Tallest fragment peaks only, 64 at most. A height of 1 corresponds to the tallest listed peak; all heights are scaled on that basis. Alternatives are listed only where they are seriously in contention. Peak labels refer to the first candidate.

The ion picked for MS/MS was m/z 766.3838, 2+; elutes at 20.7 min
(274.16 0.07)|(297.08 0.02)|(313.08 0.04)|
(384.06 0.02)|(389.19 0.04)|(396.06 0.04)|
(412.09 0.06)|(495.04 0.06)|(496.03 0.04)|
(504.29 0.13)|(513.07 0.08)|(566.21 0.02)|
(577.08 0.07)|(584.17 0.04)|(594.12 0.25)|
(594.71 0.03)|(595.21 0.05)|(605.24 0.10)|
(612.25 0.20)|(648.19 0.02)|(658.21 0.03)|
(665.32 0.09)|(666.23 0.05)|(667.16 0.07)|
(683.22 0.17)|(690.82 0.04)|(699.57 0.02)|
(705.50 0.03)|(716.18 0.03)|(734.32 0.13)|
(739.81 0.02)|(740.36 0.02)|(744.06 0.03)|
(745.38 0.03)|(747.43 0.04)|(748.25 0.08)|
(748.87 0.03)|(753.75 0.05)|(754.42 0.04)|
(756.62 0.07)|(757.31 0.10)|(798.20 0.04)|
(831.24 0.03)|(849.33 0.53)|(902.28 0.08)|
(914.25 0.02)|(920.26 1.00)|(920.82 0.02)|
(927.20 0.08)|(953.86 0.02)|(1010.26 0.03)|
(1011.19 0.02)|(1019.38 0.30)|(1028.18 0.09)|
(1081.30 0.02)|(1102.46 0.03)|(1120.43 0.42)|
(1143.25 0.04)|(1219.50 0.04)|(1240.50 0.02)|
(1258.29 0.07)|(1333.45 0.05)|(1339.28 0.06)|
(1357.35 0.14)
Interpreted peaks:
274.16 → y2 +VR
389.19 → y3 +D
504.29 → y4 +D
605.24 → y5 +T
734.32 → y6 +E
849.33 → y7 +D
920.26 → y8 +A
1019.38 → y9 +V
1120.43 → y10 +T
1219.50 → y11 +V
1333.45 → y12 +N
667.16 → y12²⁺
313.08 → b3 +VVN
412.09 → b4 +V
513.07 → b5 +T
612.25 → b6 +V
683.22 → b7 +A
798.20 → b8 +D
927.20 → b9 +E
1028.18 → b10 +T
1143.25 → b11 +D
1258.29 → b12 +D
1357.35 → b13 +V
716.18 → y6-H2O
831.24 → y7-H2O
902.28 → y8-H2O
1102.46 → y10-H2O
495.04 → b5-H2O
594.12 → b6-H2O
665.32 → b7-H2O
1010.26 → b10-H2O
1240.50 → b12-H2O
384.06 → a4
584.17 → a6
757.31 → precursor-H2O²⁺
1011.19 → b10-H2O 13C
Proposed peptide: VVNVTVADETDDVR [secure]
Molecular formula: C63H106N18O26
Monoisotopic mass: 1530.7526 Da
Share of listed intensity explained: 83%
Bond coverage: 12 of 13
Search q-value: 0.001
Protein's organism: Halobacterium salinarum
Measured neutral mass: 1530.753 Da
Stretches of unproven order: none

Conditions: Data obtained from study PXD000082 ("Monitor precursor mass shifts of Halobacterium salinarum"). The study covers Halobacterium salinarum and Homo sapiens. The study monitors systematic precursor mass shifts in high-resolution LC-MS/MS proteomics data, using tryptic digests of Halobacterium salinarum NRC-1 lysates, including a gas vesicle-depleted lysate, and human lung adenocarcinoma cell line lysates. This run is a gas vesicle-depleted lysate of H. salinarum NRC-1. Recorded for this sample: strain: NRC-1; material: gas vesicle-depleted cell lysate; medium: complex Halobacterium medium with trace metals (CM+). Enzymatic digestion was performed using trypsin. Note that the data were acquired on LTQ Orbitrap with CID fragmentation. Low-resolution MS/MS; allow 0.5 m/z on fragment masses.